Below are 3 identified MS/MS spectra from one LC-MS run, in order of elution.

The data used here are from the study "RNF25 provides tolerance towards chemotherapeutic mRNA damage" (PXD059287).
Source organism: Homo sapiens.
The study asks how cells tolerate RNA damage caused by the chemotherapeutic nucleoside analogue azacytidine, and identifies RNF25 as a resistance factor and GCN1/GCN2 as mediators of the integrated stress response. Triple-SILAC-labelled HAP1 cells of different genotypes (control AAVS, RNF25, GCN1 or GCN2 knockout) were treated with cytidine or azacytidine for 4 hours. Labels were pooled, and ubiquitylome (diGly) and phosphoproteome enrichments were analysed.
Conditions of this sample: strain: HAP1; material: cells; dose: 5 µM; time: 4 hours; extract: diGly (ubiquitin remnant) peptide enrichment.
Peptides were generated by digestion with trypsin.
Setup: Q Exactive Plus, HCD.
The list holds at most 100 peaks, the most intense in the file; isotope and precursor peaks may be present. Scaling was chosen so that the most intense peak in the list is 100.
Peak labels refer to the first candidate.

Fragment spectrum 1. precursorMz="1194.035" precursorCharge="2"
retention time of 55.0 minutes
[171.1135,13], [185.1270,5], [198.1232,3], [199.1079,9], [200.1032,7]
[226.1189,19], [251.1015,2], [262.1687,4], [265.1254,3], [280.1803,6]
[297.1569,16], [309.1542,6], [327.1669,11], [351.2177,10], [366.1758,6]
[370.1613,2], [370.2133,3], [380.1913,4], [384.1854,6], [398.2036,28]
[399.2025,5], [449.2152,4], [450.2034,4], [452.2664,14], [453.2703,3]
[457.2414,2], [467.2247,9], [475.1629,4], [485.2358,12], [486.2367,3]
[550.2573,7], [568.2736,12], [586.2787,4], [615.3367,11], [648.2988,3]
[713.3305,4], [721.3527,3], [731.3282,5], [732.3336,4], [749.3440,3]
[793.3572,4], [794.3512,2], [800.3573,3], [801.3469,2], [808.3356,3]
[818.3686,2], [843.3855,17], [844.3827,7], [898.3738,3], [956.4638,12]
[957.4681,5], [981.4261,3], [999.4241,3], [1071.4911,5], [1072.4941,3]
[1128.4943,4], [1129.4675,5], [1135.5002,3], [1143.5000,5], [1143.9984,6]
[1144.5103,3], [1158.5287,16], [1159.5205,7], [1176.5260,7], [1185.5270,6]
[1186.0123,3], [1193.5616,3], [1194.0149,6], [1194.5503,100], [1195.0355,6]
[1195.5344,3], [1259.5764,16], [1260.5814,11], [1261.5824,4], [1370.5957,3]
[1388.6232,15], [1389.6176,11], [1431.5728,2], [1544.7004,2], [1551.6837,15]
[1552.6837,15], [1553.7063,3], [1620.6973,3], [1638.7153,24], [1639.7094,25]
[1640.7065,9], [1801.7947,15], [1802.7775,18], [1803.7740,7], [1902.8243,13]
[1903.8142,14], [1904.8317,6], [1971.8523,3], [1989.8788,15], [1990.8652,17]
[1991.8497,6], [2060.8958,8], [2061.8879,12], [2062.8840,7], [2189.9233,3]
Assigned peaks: 398.2036 = b4, 1639.7094 = y13 M+1, 1638.7153 = y13, 226.1189 = internal PQ, 843.3855 = y6, 1990.8652 = y16 M+1, 1158.5287 = y9, 1259.5764 = y10, 297.1569 = internal PQA, 1552.6837 = y12 M+1, 1989.8788 = y16, 1388.6232 = y11, 1551.6837 = y12, 1801.7947 = y14, 452.2664 = y4, 1903.8142 = y15 M+1, 171.1135 = a2, 1902.8243 = y15, 485.2358 = b5, 956.4638 = y7, 2061.8879 = y17 M+1, 568.2736 = b6-H2O, 1260.5814 = y10 M+1, 327.1669 = b3, 615.3367 = y5, 1389.6176 = y11 M+1, 351.2177 = y3, 467.2247 = b5-H2O, 199.1079 = b2, 1640.7065 = y13 M+2, 2060.8958 = y17, 200.1032 = internal QA, 2062.8840 = y17 M+2, 844.3827 = y6 M+1, 309.1542 = b3-H2O, 280.1803 = y2, 1904.8317 = y15 M+2, 1143.9984 = y19++ M+1, 384.1854 = internal PQAS, 1185.5270 = p-NH3++, 1143.5000 = y19++, 957.4681 = y7 M+1, 1071.4911 = y8, 731.3282 = b7-H2O, 262.1687 = y2-H2O, 380.1913 = b4-H2O, 1261.5824 = y10 M+2, 586.2787 = b6, 1128.4943 = b10, 732.3336 = b7-H2O M+1, 1370.5957 = y11-H2O, 486.2367 = b5 M+1, 1620.6973 = y13-H2O, 749.3440 = b7, 721.3527 = a7, 453.2703 = y4 M+1, 1072.4941 = y8 M+1, 198.1232 = internal PQ-CO, 981.4261 = b9-H2O, 1971.8523 = y16-H2O, 648.2988 = internal PQASTY, 251.1015 = internal YS, 1431.5728 = b13, 457.2414 = a5, 818.3686 = b8-H2O
Matches:
  TPQASTYSYETSDLC[+125.0477]YTAEK[+4.0251], 0.90
Neutral mass: 2386.055 Da

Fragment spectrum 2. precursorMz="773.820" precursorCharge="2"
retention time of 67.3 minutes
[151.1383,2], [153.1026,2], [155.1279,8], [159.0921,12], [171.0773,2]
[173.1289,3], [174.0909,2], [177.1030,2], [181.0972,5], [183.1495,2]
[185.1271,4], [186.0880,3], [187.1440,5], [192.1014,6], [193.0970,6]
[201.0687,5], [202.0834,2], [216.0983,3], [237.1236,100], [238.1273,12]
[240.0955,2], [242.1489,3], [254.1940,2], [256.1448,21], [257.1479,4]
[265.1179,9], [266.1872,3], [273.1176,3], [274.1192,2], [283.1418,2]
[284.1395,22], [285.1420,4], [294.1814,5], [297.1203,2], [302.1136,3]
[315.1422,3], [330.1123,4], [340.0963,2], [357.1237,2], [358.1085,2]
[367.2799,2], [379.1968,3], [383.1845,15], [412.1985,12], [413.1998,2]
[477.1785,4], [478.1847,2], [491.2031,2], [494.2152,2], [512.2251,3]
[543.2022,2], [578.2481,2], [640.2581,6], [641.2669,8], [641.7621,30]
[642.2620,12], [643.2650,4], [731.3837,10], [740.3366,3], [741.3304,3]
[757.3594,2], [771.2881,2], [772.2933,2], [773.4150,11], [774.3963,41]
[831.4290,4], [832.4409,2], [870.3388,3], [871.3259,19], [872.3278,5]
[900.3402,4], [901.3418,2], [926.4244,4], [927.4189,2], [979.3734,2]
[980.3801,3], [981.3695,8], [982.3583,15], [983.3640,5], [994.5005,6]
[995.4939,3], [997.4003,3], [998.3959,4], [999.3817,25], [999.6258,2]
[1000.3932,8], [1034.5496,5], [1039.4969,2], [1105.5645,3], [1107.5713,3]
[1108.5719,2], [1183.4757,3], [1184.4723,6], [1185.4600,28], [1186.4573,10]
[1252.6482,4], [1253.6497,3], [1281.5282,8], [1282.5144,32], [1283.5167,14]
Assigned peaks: 237.1236 = a2, 1282.5144 = y8, 641.7621 = y8++, 1185.4600 = y7, 999.3817 = y6, 284.1395 = internal PW, 256.1448 = internal PW-CO, 871.3259 = y5, 982.3583 = y6-NH3, 383.1845 = y2, 1283.5167 = y8 M+1, 642.2620 = y8++ M+1, 159.0921 = imm. W, 238.1273 = a2 M+1, 412.1985 = internal PWQ, 1186.4573 = y7 M+1, 265.1179 = b2, 155.1279 = y1, 981.3695 = y6-H2O, 1000.3932 = y6 M+1, 640.2581 = internal PWQC[+125.0477], 872.3278 = y5 M+1, 983.3640 = y6-NH3 M+1, 257.1479 = internal PW-CO M+1, 330.1123 = internal EC[+125.0477]-CO, 900.3402 = internal PWQC[+125.0477]ME, 285.1420 = internal PW M+1, 512.2251 = y3, 494.2152 = y3-H2O, 357.1237 = internal QC[+125.0477], 543.2022 = internal WQC[+125.0477], 358.1085 = internal EC[+125.0477], 901.3418 = internal PWQC[+125.0477]ME M+1, 340.0963 = internal EC[+125.0477]-H2O, 413.1998 = internal PWQ M+1
Matches:
  TYPWQC[+125.0477]MEC[+125.0477]K[+8.0142], 0.85
Neutral mass: 1545.625 Da

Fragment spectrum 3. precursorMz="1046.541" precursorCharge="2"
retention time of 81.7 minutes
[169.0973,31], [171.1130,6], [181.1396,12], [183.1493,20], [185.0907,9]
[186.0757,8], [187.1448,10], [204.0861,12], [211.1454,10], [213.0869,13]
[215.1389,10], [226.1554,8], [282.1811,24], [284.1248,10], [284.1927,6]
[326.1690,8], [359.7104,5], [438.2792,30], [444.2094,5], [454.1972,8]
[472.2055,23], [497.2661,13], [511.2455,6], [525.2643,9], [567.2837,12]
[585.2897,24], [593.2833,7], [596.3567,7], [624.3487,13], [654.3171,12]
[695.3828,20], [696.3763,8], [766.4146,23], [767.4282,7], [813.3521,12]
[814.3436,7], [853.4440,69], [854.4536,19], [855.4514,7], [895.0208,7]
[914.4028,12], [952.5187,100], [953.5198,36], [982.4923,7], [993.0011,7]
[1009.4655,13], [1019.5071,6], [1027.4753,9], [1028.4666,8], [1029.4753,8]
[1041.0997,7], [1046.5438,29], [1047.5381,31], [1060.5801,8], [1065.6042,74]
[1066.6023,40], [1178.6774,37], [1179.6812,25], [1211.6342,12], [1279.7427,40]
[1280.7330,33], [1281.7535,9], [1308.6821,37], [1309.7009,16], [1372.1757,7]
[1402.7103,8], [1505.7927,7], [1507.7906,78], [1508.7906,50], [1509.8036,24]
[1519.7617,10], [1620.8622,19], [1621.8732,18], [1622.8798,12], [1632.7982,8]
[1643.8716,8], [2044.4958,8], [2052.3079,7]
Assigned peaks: 952.5187 = y10, 1507.7906 = y14, 1065.6042 = y11, 853.4440 = y9, 1508.7906 = y14 M+1, 1279.7427 = y13, 1066.6023 = y11 M+1, 1178.6774 = y12, 953.5198 = y10 M+1, 169.0973 = internal PA, 438.2792 = y4, 1046.5438 = p++, 1179.6812 = y12 M+1, 585.2897 = b6, 282.1811 = internal PAL, 1509.8036 = y14 M+2, 766.4146 = y8, 472.2055 = b5, 695.3828 = y7, 1620.8622 = y15, 854.4536 = y9 M+1, 1621.8732 = y15 M+1, 213.0869 = internal DP, 1009.4655 = b9-H2O, 624.3487 = y6, 567.2837 = b6-H2O, 813.3521 = b7, 181.1396 = y1, 914.4028 = b8, 1622.8798 = y15 M+2, 187.1448 = internal TL-CO, 215.1389 = internal TL, 284.1248 = internal DPA, 185.0907 = internal DP-CO, 1027.4753 = b9, 454.1972 = b5-H2O, 855.4514 = y9 M+2, 171.1130 = internal AV, 444.2094 = a5
Matches:
  TSDPALC[+125.0477]TLIVSAAADSAVR[+6.0201], 0.90
Neutral mass: 2091.067 Da